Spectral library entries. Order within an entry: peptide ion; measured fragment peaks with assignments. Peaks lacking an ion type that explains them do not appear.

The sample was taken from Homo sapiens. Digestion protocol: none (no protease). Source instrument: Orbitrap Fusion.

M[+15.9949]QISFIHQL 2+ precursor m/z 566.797
x=84.044 y=1.1 = imm(Q-NH3)
x=86.097 y=4.1 = imm(L/I)
x=101.071 y=1.7 = imm(Q)
x=110.071 y=4.2 = imm(H)
x=120.081 y=2.7 = imm(F)
x=242.150 y=1.6 = y2-H2O
x=259.076 y=1.0 = b2-NH3
x=276.102 y=3.0 = b2
x=389.186 y=2.5 = b3
x=397.220 y=4.0 = y3
x=485.252 y=1.3 = int. SFIH
x=657.373 y=1.1 = y5
x=726.393 y=1.3 = y6-H2O
x=744.403 y=6.9 = y6
x=857.487 y=5.1 = y7
x=968.518 y=1.1 = y8-NH3
x=1001.487 y=1.7 = b8
x=1132.585 y=100.0 = precursor
Estimated confidence: almost certain, 99%

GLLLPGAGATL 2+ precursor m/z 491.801
x=86.096 y=100.0 = imm(L/I)
x=127.087 y=3.2 = int. PG-CO
x=129.066 y=2.2 = int. GA
x=132.102 y=22.2 = y1
x=143.118 y=30.7 = a2
x=155.081 y=16.7 = int. PG
x=171.113 y=36.1 = b2
x=199.181 y=6.0 = int. LL-CO
x=215.139 y=3.4 = y2-H2O
x=226.119 y=12.0 = int. PGA
x=227.176 y=2.7 = int. LL
x=233.150 y=18.3 = y2
x=257.125 y=2.8 = int. GAGA
x=268.166 y=2.4 = int. LPG
x=283.140 y=13.9 = int. PGAG
x=284.197 y=84.1 = b3
x=343.198 y=4.8 = y4-H2O
x=354.177 y=19.0 = int. PGAGA
x=369.286 y=9.8 = a4
x=397.281 y=31.6 = b4
x=455.225 y=10.4 = int. PGAGAT
x=489.266 y=2.7 = y6
x=568.309 y=10.5 = y7-H2O
x=586.320 y=88.2 = y7
x=699.405 y=4.3 = y8
x=750.448 y=1.9 = b9
Estimated confidence: almost certain, 99%

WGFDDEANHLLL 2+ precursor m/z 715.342
x=110.071 y=2.2 = imm(H)
x=120.080 y=1.7 = imm(F)
x=159.091 y=5.3 = imm(W)
x=244.108 y=1.6 = b2
x=593.253 y=1.2 = b10++
x=1039.502 y=1.7 = y9
x=1072.408 y=1.1 = b9
x=1243.594 y=2.1 = y11
x=1298.579 y=7.7 = b11
x=1429.671 y=100.0 = precursor
Estimated confidence: almost certain, 99%

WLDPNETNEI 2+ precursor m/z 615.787
x=87.055 y=2.9 = imm(N)
x=102.055 y=7.9 = imm(E)
x=132.102 y=18.2 = y1
x=159.091 y=13.8 = imm(W)
x=212.103 y=8.4 = int. PN
x=213.087 y=2.9 = int. DP
x=216.098 y=5.4 = int. TN
x=226.082 y=5.2 = int. NE-H2O
x=243.134 y=13.3 = y2-H2O
x=244.093 y=8.9 = int. NE
x=261.144 y=6.1 = y2
x=272.176 y=9.9 = a2
x=300.171 y=5.1 = b2
x=327.130 y=5.8 = int. DPN
x=341.145 y=10.6 = int. PNE
x=345.140 y=7.5 = int. NET
x=375.187 y=3.9 = y3
x=415.198 y=15.4 = b3
x=442.194 y=2.7 = int. PNET
x=456.173 y=5.9 = int. DPNE
x=458.224 y=2.1 = y4-H2O
x=459.209 y=5.2 = y4-NH3
x=476.235 y=15.1 = y4
x=556.235 y=2.1 = int. PNETN
x=605.280 y=1.9 = y5
x=626.294 y=8.4 = b5
x=685.277 y=5.3 = int. PNETNE
x=755.336 y=55.9 = b6
x=799.349 y=4.7 = y7-NH3
x=816.372 y=11.5 = y7
x=838.373 y=4.9 = b7-H2O
x=856.383 y=15.6 = b7
x=931.400 y=3.3 = y8
x=952.417 y=2.2 = b8-H2O
x=953.404 y=6.4 = b8-NH3
x=970.426 y=29.2 = b8
x=1071.471 y=2.3 = a9
x=1082.448 y=16.8 = b9-NH3
x=1099.469 y=100.0 = b9
x=1230.567 y=15.6 = precursor
Estimated confidence: almost certain, 99%